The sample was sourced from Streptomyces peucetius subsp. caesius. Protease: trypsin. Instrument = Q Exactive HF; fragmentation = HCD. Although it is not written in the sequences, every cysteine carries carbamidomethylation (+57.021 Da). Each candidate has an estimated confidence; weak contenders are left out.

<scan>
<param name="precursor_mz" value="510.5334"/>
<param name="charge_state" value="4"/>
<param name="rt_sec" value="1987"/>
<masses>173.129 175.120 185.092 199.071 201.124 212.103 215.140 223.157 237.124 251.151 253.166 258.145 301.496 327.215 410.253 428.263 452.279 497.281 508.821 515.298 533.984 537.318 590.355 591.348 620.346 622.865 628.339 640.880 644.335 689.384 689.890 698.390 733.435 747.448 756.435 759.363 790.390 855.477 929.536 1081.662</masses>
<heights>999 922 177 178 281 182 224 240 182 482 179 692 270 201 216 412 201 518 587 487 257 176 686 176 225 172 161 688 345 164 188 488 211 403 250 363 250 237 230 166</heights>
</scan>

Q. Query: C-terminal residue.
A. The residue is arginine (R).

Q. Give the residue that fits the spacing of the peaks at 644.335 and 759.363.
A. The step is 115.028; aspartate (D) has residue mass 115.027 and matches it.

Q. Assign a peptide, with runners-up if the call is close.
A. RIGTSEDTYIRPLAYKR
Conf.: confident

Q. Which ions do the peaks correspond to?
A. y1 = 175.120, y10^2 = 640.880, y9^2 = 590.355, y8^2 = 508.821, b5-H2O = 497.281, y11^2 = 698.390, b5 = 515.298, b4 = 428.263, y6 = 747.448, b7 = 759.363, b6 = 644.335, b4-H2O = 410.253, y7^2 = 452.279, b3 = 327.215, y11-H2O^2 iso1 = 689.890, b2-NH3 = 253.166, y4 = 537.318, y11-H2O^2 = 689.384, y16^3 = 628.339

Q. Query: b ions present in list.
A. b3, b4, b5, b6 and b7.

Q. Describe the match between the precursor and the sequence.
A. Theory gives m/z 510.5313; the error is then +4.2 ppm.